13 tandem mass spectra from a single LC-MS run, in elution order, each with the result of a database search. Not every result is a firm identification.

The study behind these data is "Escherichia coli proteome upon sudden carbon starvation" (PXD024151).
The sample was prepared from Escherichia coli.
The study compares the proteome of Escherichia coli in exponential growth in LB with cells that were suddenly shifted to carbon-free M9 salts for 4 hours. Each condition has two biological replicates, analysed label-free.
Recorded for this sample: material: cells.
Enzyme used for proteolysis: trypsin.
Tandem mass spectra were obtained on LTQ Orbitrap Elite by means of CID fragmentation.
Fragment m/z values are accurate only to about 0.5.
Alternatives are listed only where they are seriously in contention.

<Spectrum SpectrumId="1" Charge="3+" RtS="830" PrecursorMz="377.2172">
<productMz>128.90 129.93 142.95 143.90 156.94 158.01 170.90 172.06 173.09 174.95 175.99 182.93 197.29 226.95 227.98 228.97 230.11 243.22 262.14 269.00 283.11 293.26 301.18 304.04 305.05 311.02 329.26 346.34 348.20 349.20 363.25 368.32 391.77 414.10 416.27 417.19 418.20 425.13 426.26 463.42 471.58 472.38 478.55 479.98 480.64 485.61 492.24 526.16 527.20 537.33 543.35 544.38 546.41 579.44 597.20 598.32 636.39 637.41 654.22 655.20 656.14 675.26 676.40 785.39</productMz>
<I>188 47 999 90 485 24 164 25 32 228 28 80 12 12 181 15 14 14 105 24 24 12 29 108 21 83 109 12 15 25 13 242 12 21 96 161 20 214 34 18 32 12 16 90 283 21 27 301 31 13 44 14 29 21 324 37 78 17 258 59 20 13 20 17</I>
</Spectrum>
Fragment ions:
174.95  y1 +R
304.04  y2 +E
417.19  y3 +I
416.27  y6++ +REE
480.64  y7++ +K
170.90  b2 +GI
227.98  b4++ +KR
156.94  y1-H2O
329.26  y5-H2O++
142.95  a2
418.20  y3 isotope
Assignment: GIKREEIER
Estimated confidence: fairly high

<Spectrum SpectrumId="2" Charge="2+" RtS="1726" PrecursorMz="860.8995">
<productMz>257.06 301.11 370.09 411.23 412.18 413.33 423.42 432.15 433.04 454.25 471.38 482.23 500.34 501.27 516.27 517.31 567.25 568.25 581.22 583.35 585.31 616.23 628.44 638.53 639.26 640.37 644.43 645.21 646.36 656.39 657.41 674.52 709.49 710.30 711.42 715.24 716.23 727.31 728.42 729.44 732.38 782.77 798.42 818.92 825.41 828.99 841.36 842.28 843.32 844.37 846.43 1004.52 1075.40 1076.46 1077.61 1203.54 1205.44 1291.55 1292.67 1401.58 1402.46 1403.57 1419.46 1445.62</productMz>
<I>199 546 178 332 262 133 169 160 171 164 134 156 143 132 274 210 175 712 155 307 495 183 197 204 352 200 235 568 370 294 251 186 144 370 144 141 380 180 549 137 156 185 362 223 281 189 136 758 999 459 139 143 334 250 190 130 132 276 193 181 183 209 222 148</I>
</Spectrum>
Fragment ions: none made
Assignment: not identified

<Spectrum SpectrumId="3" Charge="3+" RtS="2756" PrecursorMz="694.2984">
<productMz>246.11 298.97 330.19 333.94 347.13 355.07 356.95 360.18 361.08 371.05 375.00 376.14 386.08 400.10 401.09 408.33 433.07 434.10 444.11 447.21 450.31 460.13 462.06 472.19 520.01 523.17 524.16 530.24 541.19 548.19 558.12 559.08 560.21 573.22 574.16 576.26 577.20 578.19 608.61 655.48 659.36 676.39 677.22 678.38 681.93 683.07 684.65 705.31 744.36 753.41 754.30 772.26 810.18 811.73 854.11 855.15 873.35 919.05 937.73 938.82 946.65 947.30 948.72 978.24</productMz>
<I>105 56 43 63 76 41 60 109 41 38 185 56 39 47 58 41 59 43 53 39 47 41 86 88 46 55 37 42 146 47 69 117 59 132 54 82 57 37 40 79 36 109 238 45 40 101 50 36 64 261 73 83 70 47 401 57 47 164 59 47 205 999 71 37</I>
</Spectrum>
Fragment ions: none made
Assignment: no peptide assigned

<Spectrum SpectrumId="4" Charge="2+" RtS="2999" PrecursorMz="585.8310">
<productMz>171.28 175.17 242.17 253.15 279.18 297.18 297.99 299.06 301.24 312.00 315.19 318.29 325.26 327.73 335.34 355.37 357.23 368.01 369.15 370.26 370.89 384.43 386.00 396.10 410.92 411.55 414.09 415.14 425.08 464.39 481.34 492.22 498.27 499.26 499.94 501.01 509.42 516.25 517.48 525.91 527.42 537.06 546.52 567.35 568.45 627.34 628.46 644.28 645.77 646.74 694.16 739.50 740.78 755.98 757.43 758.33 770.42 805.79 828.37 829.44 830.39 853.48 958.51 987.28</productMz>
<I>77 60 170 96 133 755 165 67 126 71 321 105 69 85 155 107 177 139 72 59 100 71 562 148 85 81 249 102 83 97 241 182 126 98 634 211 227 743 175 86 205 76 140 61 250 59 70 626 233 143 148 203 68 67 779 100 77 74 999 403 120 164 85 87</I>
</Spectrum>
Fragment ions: none made
Assignment: no peptide assigned

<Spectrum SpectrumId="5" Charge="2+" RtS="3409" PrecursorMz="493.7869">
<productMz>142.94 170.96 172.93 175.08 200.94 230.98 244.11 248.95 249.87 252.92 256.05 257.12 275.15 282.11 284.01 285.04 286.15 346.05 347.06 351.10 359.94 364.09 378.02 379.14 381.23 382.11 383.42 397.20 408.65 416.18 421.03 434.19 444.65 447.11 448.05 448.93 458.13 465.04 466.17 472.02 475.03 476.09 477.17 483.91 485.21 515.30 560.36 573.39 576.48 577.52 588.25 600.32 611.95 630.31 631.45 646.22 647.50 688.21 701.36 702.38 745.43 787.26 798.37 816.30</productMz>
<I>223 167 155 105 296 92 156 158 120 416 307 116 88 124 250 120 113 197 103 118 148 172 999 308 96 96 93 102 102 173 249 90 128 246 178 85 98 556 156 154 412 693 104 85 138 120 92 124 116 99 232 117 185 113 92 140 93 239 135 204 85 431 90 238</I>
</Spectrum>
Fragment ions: none made
Assignment: not identified

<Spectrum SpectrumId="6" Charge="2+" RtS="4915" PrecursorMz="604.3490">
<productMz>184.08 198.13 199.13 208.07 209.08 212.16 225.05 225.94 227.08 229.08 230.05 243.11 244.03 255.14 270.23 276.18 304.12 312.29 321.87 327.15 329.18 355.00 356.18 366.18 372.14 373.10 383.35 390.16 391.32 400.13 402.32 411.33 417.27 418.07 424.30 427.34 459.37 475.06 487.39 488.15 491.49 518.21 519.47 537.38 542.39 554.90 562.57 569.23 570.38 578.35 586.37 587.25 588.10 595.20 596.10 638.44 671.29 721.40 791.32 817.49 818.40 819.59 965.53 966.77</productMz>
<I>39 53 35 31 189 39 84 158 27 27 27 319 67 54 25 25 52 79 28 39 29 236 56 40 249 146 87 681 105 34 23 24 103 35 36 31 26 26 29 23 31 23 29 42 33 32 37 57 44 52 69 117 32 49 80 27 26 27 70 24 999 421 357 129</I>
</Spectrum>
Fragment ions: none made
Assignment: not identified

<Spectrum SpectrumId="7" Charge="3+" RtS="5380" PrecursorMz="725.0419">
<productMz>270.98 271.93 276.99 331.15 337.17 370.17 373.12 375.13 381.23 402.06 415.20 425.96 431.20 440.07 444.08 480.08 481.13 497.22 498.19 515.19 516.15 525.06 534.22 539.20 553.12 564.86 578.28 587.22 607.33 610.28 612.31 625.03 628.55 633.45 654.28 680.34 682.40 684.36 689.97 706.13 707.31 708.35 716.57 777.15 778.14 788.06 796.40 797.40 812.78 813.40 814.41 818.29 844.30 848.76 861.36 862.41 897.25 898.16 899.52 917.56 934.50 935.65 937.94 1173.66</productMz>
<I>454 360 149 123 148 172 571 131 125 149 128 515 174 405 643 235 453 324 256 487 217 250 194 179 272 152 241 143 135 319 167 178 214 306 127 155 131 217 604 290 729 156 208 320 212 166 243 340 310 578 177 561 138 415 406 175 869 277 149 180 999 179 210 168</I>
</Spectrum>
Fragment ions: none made
Assignment: unknown

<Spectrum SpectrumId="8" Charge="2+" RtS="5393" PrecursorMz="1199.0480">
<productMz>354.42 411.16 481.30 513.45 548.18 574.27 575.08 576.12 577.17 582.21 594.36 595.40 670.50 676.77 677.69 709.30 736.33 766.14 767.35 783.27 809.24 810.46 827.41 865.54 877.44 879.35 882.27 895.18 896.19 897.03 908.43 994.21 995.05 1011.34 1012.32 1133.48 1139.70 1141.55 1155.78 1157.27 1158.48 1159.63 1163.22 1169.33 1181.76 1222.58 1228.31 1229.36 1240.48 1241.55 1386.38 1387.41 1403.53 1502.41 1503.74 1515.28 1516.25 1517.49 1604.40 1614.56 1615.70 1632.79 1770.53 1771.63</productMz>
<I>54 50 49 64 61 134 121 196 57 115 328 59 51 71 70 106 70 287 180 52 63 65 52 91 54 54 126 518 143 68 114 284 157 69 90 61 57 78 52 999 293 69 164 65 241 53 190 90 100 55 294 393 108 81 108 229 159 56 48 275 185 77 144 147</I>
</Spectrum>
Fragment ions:
548.18  y5
1011.34  y10
879.35  y8-H2O
1133.48  y21-H2O++
Assignment: LAHSPADRMYMLGGM(+15.99)SDTASNR
Estimated confidence: low
Runners-up: LAHSPADRM(+15.99)YMLGGMSDTASNR (very low)
Positional isomers that this scan does not fully resolve.

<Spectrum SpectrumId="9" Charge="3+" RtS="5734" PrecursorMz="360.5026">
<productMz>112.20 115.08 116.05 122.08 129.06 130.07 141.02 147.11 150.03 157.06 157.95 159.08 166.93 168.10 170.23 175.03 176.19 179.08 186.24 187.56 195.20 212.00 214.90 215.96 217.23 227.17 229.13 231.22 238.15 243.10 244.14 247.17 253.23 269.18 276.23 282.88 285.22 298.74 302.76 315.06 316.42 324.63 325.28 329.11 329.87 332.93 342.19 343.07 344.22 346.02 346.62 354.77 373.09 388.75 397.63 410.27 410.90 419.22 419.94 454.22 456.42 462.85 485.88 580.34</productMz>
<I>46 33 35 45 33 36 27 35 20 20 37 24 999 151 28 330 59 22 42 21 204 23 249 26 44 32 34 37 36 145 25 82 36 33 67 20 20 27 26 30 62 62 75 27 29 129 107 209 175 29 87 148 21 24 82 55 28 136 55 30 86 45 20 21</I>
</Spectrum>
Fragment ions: none made
Assignment: none found

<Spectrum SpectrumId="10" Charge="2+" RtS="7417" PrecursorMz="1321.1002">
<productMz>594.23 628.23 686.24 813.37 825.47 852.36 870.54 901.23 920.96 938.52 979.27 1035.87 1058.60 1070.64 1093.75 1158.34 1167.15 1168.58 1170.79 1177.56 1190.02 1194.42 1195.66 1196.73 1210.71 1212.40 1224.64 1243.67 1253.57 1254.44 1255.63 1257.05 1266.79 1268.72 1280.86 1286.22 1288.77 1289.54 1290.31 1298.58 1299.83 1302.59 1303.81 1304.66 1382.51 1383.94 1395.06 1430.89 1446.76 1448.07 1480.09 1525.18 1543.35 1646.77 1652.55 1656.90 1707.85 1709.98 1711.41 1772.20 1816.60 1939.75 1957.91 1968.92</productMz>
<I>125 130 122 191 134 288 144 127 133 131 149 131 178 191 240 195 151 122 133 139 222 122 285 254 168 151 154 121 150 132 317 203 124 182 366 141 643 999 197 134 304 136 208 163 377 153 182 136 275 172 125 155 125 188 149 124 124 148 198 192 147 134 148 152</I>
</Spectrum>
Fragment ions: none made
Assignment: none found

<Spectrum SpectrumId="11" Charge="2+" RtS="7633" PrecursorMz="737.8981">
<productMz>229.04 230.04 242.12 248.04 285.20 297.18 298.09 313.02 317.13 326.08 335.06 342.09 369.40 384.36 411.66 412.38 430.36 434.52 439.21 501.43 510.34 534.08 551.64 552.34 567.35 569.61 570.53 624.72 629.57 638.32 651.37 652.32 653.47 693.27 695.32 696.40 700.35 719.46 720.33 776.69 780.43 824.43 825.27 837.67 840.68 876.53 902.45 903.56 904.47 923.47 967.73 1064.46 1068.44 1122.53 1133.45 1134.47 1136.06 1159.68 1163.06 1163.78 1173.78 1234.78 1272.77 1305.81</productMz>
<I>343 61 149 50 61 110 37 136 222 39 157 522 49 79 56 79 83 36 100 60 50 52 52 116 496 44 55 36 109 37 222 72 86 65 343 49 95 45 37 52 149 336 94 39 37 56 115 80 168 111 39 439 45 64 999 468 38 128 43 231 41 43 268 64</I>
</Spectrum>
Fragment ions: none made
Assignment: no peptide assigned

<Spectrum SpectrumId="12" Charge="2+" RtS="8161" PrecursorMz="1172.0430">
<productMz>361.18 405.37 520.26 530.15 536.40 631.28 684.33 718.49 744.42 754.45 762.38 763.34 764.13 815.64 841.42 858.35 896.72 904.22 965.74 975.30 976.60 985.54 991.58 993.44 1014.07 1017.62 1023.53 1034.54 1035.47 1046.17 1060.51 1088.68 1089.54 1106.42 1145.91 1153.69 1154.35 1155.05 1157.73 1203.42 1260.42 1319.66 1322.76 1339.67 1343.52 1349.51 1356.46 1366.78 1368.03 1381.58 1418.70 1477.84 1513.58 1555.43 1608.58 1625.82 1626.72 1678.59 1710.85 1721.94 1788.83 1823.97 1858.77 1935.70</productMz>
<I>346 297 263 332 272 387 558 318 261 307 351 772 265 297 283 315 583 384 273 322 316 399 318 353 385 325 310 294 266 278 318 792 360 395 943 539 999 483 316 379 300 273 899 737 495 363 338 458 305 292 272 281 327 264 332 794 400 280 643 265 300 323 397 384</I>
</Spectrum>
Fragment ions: none made
Assignment: unassigned

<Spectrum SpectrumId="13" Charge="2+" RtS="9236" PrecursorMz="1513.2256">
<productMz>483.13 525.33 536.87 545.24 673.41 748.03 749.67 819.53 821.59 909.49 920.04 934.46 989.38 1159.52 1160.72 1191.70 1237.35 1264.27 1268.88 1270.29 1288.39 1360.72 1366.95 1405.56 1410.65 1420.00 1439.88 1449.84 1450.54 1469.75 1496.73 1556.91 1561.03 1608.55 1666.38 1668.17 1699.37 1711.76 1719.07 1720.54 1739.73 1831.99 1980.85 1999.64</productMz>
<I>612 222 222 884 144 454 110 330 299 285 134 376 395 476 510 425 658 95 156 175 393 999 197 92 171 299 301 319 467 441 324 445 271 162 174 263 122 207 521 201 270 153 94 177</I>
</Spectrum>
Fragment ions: none made
Assignment: unidentified